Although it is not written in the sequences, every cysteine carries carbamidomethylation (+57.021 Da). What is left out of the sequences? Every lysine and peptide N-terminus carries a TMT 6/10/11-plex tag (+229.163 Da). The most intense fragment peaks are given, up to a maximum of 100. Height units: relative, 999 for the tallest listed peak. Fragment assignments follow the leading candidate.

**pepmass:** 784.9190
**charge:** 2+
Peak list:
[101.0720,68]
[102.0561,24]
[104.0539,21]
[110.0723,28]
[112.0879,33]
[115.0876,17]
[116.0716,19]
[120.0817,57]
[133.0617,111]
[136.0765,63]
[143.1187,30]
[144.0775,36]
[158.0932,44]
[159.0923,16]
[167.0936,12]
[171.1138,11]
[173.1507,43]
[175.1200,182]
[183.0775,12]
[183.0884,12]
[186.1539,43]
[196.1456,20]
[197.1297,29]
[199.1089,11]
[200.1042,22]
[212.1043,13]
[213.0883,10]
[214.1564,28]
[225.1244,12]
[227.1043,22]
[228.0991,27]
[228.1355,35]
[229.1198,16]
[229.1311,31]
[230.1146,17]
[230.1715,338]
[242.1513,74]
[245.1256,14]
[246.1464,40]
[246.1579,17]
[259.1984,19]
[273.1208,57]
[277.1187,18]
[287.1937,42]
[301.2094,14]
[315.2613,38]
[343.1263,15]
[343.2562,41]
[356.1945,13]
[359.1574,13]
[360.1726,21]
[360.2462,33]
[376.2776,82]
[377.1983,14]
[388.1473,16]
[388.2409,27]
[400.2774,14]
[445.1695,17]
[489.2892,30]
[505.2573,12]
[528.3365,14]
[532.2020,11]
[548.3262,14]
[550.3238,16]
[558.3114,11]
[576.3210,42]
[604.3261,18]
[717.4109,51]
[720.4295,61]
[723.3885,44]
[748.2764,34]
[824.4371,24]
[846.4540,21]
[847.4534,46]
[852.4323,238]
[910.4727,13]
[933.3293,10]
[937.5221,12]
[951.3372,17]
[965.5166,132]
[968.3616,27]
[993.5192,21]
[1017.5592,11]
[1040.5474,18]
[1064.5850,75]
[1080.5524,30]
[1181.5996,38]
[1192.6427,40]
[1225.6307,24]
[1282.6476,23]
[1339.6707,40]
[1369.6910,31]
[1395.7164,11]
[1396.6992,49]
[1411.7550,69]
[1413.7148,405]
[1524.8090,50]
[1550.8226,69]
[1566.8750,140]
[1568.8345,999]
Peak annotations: Imm-Q (101.0720), Imm-E (102.0561), Imm-M (104.0539), Imm-R-NH3 (112.0879), Imm-F (120.0817), y(1)-NH3 (158.0932), y(1) (175.1200), y(2)-NH3 (229.1311), intact tag (230.1715), y(2) (246.1579), a(1) (259.1984), b(1) (287.1937), y(3)-NH3 (360.1726), a(2) (360.2462), y(3) (377.1983), b(2) (388.2409), b(3) (489.2892), y(4) (505.2573), a(4) (548.3262), b(4)-H2O (558.3114), b(4) (576.3210), y(5) (604.3261), y(6) (717.4109), b(5) (723.3885), a(6) (824.4371), y(7) (846.4540), b(6) (852.4323), a(7) (937.5221), b(7) (965.5166), y(8) (993.5192), b(8) (1064.5850), y(9) (1080.5524), y(10) (1181.5996), b(9) (1192.6427), y(11) (1282.6476), precursor (1568.8345)
Match: GTTSFEIVQMAR
How sure: very high
Competing matches: nothing close
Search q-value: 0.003 | Protein match: Amidophosphoribosyltransferase (purF, Q0K8I2) | Residues: 373-384 | Precursor neutral mass: 1567.823 Da

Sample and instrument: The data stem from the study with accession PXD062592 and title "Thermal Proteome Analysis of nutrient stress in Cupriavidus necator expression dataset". The sample comes from Cupriavidus necator H16. The sample: strain: H16; material: cells. Digestion: trypsin. Measurements were performed with Q Exactive as the instrument. Fragments with a clear isotope pattern were recalculated as singly charged ions.